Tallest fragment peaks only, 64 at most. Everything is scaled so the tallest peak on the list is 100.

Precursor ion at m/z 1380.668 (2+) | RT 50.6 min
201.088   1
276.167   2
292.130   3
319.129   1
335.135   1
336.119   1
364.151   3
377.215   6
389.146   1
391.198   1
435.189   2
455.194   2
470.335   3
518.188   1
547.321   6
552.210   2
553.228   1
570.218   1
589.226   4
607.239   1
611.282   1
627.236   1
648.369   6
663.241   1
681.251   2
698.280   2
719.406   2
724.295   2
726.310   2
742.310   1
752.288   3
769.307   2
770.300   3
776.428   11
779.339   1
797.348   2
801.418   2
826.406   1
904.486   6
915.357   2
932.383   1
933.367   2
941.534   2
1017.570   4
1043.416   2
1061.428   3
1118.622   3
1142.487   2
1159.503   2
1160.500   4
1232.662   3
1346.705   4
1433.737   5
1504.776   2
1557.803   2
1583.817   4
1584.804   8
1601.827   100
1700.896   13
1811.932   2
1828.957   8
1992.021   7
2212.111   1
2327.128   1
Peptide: AEYANGYYQVPTSNGTLPGATGTAGRGS
Probability correct: 60%
Other contenders: none of these (confidence 40%)
Measured neutral mass: 2759.321 Da
Peak annotations:
589.226,b6-NH3
364.151,b3
752.288,b7-NH3
1043.416,b9-NH3
435.189,b4
1159.503,b10
1142.487,b10-NH3
915.357,b8-NH3
769.307,b7
932.383,b8
201.088,b2

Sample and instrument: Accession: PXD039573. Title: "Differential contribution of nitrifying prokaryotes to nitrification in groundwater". The enzyme used for digestion was trypsin. MS2 spectra: HCD, acquired on Q Exactive HF.